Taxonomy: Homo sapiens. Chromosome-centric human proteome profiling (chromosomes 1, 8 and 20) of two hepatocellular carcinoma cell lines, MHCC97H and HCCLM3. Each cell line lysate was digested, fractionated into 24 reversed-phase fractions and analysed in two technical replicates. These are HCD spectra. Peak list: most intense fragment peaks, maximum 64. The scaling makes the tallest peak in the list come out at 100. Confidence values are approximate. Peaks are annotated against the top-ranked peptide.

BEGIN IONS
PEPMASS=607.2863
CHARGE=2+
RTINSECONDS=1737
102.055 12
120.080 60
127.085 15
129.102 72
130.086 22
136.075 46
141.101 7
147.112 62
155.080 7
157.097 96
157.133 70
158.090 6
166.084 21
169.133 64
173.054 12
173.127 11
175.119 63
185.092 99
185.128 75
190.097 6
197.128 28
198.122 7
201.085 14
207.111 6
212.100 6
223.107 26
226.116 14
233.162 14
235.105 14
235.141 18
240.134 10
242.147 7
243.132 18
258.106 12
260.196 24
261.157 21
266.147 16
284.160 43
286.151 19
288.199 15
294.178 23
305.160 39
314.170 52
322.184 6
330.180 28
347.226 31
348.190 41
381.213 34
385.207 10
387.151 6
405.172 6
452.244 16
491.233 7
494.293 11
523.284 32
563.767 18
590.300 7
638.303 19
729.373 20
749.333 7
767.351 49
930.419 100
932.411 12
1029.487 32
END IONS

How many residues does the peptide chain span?
Number of residues: 11.

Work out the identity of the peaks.
y1 +K = 147.112, y2 +F = 294.178, y3 +S = 381.213, y4 +A = 452.244, y5 +A = 523.284, y6 +D = 638.303, y7 +E = 767.351, y8 +Y = 930.419, y9 +V = 1029.487, y10^2 +P = 563.767, b2 +SP = 185.092, b3 +V = 284.160, y1-18 = 129.102, y1-17 = 130.086, y7-18 = 749.333, b3-18 = 266.147, a2 = 157.097, internal PV-28 = 169.133, internal PV = 197.128, internal SF-28 = 207.111, internal SF = 235.105, internal DAA = 258.106, internal EDAA = 387.151, imm(E) = 102.055, imm(F) = 120.080, imm(Y) = 136.075

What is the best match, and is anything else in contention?
SPVYEDAASFK [fairly high]

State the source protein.
Src substrate cortactin (CTTN, Q14247), residues 418 to 428.

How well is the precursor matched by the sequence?
The computed m/z is 607.2904; the error is therefore -6.8 ppm.